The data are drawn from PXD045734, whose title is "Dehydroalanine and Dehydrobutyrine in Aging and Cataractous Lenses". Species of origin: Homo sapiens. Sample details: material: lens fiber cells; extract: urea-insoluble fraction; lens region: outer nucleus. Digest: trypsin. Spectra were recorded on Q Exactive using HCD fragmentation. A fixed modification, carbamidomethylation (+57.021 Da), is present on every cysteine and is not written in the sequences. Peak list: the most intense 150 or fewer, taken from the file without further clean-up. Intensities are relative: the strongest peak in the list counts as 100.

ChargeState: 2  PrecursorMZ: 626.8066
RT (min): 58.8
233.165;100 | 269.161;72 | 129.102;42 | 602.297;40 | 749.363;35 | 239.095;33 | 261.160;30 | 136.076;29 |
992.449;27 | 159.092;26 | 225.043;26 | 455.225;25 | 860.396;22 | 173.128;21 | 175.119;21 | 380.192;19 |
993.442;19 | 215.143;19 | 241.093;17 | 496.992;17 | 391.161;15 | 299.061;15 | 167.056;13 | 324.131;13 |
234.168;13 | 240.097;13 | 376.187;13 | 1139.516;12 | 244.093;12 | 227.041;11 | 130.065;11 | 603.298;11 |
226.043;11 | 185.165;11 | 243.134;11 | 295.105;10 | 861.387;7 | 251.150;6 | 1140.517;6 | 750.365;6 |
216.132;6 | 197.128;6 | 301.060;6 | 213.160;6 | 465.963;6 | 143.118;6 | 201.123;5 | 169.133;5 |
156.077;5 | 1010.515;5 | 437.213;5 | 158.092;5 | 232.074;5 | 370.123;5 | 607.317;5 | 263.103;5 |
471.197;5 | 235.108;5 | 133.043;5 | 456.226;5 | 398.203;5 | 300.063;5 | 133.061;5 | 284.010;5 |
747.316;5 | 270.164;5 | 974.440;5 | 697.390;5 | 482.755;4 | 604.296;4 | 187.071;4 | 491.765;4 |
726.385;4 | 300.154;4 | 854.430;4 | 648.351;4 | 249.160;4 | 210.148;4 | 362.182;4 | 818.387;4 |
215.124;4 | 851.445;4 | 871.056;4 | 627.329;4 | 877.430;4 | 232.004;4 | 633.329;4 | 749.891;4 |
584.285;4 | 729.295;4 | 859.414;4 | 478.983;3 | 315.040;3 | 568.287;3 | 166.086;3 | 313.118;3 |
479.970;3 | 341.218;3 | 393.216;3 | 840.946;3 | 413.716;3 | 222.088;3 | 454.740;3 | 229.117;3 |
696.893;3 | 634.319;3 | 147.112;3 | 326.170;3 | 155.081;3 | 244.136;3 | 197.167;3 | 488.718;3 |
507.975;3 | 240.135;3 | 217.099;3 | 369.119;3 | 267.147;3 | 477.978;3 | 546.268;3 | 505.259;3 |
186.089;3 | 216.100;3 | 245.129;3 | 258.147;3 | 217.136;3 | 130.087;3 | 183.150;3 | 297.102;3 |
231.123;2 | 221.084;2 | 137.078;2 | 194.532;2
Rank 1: LFDQFFGEHL
Confidence in the match: almost certain, 99%
Modifications: none
Molecular formula: C61H81N13O16
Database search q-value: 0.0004
Taxon: Homo sapiens
Neutral mass: 1251.599 Da
Specificity: one end was not made by the enzyme
Stretches of unproven order: H9-L10
Fragment matches: y2 269.161, y3 398.203, y4 455.225, y5 602.297, y6 749.363, y7 877.430, y8 992.449, y9 1139.516, b2 261.160, b3 376.187, y2-H2O 251.150, y3-H2O 380.192, y4-H2O 437.213, y5-H2O 584.285, y7-H2O 859.414, y7-NH3 860.396, y8-H2O 974.440, a2 233.165, GEH internal 324.131, FDQ internal 391.161, FGEH internal 471.197, a2 iso1 234.168, y2 iso1 270.164, y4 iso1 456.226, y5 iso1 603.298, y6 iso1 750.365, y9 iso1 1140.517